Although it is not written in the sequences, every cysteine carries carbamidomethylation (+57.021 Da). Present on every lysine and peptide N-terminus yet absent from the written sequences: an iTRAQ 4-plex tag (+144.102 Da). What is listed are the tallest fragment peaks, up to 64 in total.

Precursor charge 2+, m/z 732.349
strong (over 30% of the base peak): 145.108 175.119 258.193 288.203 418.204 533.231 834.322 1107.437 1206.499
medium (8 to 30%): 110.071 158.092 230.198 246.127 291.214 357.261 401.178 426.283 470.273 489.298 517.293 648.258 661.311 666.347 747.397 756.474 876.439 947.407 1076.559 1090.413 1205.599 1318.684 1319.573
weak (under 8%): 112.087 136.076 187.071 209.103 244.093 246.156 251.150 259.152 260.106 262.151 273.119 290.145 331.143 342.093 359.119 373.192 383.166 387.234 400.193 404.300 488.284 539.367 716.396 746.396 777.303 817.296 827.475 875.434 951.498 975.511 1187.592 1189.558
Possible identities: {"IVCLGEDDQDR": "99%"}
Elemental formula: C56[13C]3H98N17[15N]O23S
Theoretical neutral mass: 1462.6844 Da
Intensity explained: 64%
Bonds covered: 10 of 10
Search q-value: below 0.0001
Observed mass: 1462.683 Da
Order not shown by the fragments: none
Marked peaks:
  112.09 R-NH3 immonium
  145.11 tag ion
  158.09 y1-NH3
  175.12 y1
  187.07 int(GE)
  230.20 a1
  244.09 int(DQ)
  258.19 b1
  260.11 int(VC)
  273.12 y2-NH3
  290.15 y2
  331.14 int(CLG)
  357.26 b2
  359.12 int(DDQ)
  373.19 int(VCL)
  400.19 y3-H2O
  401.18 y3-NH3
  418.20 y3
  489.30 a3
  517.29 b3
  533.23 y4
  648.26 y5
  777.30 y6
  817.30 y7-NH3
  834.32 y7
  947.41 y8
  1090.41 y9-NH3
  1107.44 y9
  1206.50 y10

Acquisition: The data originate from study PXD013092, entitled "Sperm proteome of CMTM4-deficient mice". The sample under study is from Mus musculus. The digestion used trypsin. The data come from Q Exactive.